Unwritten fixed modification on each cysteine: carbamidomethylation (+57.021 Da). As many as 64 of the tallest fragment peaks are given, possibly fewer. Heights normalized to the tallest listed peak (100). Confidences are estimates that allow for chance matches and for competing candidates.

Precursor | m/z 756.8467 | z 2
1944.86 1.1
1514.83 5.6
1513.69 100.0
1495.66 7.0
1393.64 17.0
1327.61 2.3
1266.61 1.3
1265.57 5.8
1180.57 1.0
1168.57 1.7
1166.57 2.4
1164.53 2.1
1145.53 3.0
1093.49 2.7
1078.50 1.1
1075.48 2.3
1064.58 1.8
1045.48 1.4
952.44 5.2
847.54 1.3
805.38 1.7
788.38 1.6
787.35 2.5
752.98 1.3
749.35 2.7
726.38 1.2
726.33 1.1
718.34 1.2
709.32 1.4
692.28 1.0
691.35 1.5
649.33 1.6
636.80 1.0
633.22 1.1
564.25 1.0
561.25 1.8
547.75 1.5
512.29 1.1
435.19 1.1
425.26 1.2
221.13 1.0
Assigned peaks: y7 = 805.38; y8 +F = 952.44; y9 +K[hydroxyisobutyryl] = 1166.57; b3 +WCK[hydroxyisobutyryl] = 561.25; y7-18 = 787.35
Candidates, best first: {"WCK[hydroxyisobutyryl]FDDDVVSR": "40%"}
Measured neutral mass: 1511.679 Da

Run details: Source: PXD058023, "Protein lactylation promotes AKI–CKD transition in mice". Sample from Mus musculus. Recorded for this sample: material: kidney. Enzyme: trypsin. Recorded on timsTOF Pro. The peak lists were processed by MaxQuant, which moves fragments of known charge to their 1+ m/z.